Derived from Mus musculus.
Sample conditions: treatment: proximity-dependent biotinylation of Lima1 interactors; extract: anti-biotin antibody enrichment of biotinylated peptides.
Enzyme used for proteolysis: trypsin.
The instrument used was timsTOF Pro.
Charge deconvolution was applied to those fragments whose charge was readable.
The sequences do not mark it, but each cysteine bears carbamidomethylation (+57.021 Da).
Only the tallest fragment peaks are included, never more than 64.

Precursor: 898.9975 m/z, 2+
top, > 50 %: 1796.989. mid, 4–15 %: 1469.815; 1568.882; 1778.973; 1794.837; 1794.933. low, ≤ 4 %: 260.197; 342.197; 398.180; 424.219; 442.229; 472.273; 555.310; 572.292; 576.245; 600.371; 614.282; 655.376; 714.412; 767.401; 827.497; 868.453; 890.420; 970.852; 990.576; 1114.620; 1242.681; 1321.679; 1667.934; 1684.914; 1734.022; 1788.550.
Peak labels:
1796.989 p
1469.815 y12
1568.882 y13
472.273 y4
1242.681 y10
1114.620 y9
442.229 b4
714.412 y6
767.401 b7-NH3
555.310 b5
827.497 y7
424.219 b4-H2O
260.197 y2
600.371 y5
1667.934 y14
Top hit: EVVNIQTWINKPDIK
Estimated probability: 99%
Next best: none close
Modified residues: none
Chemical formula: C82H133N21O24
Calculated monoisotopic mass: 1795.9832 Da
Backbone bonds with an ion: 11 of 14
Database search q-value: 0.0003
Source protein: TBC1 domain family member 23 (Tbc1d23, Q8K0F1)
Residues the ladder does not order: T7-W8, P12-D13, I14-K15